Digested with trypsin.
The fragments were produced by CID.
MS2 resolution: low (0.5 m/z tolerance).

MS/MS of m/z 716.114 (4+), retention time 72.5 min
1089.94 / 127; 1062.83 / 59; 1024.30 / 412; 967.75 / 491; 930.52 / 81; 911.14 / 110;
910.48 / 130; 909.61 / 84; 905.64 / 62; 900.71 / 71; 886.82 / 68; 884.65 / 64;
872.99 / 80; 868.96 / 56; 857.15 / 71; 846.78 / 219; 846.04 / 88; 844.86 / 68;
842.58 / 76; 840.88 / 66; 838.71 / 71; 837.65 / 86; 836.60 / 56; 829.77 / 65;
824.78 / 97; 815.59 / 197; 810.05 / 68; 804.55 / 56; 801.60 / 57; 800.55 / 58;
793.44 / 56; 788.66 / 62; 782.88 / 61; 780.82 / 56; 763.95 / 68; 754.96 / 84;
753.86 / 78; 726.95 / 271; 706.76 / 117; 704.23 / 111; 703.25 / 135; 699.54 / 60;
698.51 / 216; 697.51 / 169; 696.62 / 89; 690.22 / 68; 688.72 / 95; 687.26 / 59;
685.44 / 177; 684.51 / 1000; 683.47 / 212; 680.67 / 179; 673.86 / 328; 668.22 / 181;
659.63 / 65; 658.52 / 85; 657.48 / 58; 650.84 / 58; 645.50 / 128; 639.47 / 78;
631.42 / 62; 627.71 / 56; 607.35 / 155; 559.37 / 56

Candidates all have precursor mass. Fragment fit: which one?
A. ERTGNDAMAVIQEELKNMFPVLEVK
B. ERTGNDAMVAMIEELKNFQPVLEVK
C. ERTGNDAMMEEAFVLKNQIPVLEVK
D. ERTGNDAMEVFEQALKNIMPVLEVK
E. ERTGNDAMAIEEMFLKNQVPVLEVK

Option D.

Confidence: 0.95
Identified fragments:
y(6)+	684.51
y(6)+ iso1	685.44
b(19)+++	726.95
y(7)+	815.59
b(15)++	846.78
b(16)++ or y(8)-H2O+	910.48
b(17)++	967.75
b(18)++	1024.30
b(19)++	1089.94